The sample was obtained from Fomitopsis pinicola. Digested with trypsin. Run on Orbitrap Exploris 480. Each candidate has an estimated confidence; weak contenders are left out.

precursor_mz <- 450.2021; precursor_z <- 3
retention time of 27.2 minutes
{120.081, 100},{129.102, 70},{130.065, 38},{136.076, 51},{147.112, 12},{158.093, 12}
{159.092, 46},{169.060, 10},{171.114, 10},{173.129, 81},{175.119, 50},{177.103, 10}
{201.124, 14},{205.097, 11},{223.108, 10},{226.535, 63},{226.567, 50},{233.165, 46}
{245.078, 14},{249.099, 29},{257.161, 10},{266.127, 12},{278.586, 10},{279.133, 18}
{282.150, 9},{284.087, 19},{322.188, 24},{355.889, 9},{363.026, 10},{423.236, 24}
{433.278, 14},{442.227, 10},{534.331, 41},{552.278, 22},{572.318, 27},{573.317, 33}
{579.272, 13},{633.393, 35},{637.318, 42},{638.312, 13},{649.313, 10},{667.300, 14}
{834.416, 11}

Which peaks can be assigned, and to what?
[(175.119, "y1 +R"), (322.188, "y2 +F"), (423.236, "y3 +T"), (552.278, "y4 +E"), (667.300, "y5 +D"), (266.127, "b2 +QH"), (158.093, "y1-NH3"), (249.099, "b2-NH3"), (120.081, "F immonium"), (159.092, "W immonium")]

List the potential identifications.
QHWTEDETFR (confident)

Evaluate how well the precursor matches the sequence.
The calculated m/z is 450.2021, so the error is +0.1 ppm.

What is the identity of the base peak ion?
m/z: 120.081 | Ion: F immonium | Description: the immonium ion of phenylalanine